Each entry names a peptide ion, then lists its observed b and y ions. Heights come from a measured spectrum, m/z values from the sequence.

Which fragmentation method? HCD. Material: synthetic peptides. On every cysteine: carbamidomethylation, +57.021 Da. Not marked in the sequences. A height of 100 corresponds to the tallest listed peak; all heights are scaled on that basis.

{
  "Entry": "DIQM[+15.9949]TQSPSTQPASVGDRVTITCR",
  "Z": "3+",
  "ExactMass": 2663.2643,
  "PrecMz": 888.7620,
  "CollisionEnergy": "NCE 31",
  "x": [175.119,229.118,357.177,436.197,453.253,504.212,539.277,588.811,605.260,632.327,716.372,733.319,749.397,780.402,820.351,830.925,874.441,905.499,922.968,966.484,1030.513,1081.037],
  "i": [4,15,32,1,4,15,7,3,7,3,30,3,2,9,7,6,9,6,100,63,22,25],
  "assignment": ["y1","b2","b3","y3","y7^2","b4","y9^2","y10^2","b5","y11^2","y13^2","b6","y6","y14^2","b7","y15^2","y16^2","y7","y17^2","y18^2","y19^2","y20^2"]
}

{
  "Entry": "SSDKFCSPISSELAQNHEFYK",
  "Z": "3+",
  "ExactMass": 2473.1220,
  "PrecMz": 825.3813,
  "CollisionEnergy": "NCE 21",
  "x": [147.113,290.098,310.176,418.193,457.245,518.746,565.262,575.288,586.287,663.288,683.325,719.830,723.346,725.292,726.841,812.324,819.377,831.910,837.389,876.399,955.441,965.448,1009.450,1022.461,1028.975,1036.485,1082.984,1149.569,1150.536,1164.516],
  "i": [18,9,18,15,20,18,28,9,12,13,11,14,22,21,21,10,100,20,29,13,54,29,28,13,54,29,17,18,14,13],
  "assignment": ["y1","b3","y2","b4","y3","y8^2","b5","y9^2","y4","b12^2","y11^2","b13^2","y5","b6","y12^2","b7","b15^2","y14^2","y6","b16^2","y16^2","y7","b18^2","b9","y17^2","y8","b19^2","y9","y19^2","b20^2"]
}

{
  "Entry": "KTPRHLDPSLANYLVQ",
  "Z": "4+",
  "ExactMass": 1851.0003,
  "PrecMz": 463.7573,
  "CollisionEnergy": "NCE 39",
  "x": [147.076,230.150,246.145,424.741,473.267,516.783,573.325,608.844,665.865,733.447,747.397,848.474,1032.558],
  "i": [100,7,16,30,5,31,30,33,35,9,5,50,5],
  "assignment": ["y1","b2","y2","b7^2","b8^2","b9^2","b10^2","b11^2","b12^2","b6","b13^2","b7","b9"]
}

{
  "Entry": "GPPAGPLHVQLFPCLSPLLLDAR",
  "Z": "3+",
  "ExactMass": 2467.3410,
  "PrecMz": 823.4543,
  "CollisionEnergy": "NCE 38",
  "x": [155.081,175.119,181.095,246.156,252.134,294.179,323.171,361.183,364.198,380.193,399.248,413.732,474.267,477.246,477.761,534.303,579.321,587.351,590.330,627.847,700.435,727.389,797.488,826.457,884.520,954.516,997.604,1067.600,1157.635,1157.641,1214.668,1254.688,1401.756,1514.840,1642.899,1741.967],
  "i": [37,12,1,100,10,2,7,6,1,5,4,1,8,2,5,4,2,14,4,7,9,7,64,10,45,9,24,13,23,23,20,68,9,4,6,3],
  "assignment": ["b2","y1","y3^2","y2","b3","y5^2","b4","y3","b8^2","b5","y7^2","b9^2","y4","b6","b10^2","b11^2","y10^2","y5","b7","y11^2","y6","b8","y7","b9","y8","b10","y9","b11","y10","y21^2","b12","y11","y12","y13","y14","y15"]
}

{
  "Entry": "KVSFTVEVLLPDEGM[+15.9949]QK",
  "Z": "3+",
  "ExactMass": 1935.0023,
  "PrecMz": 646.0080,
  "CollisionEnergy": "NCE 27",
  "x": [147.113,228.171,275.171,315.203,331.697,396.219,410.679,422.207,445.753,462.271,467.221,479.228,502.295,558.837,563.319,608.271,637.818,662.387,723.298,791.430,820.351,890.498,933.435,1003.582,1046.519,1116.666,1145.587],
  "i": [1,1,1,1,1,5,54,1,11,1,8,3,4,1,1,8,1,4,7,20,100,39,11,39,3,10,1],
  "assignment": ["y1","b2","y2","b3","b6^2","b7^2","y7^2","y3","b8^2","b4","y8^2","y4","b9^2","b10^2","b5","y5","y11^2","b6","y6","b7","y7","b8","y8","b9","y9","b10","y10"]
}

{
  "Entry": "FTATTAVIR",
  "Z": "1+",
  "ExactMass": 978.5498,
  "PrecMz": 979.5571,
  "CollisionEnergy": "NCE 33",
  "x": [175.119,288.203,421.208,522.256,559.356,593.293,692.361],
  "i": [100,15,12,8,9,23,19],
  "assignment": ["y1","y2","b4","b5","y5","b6","b7"]
}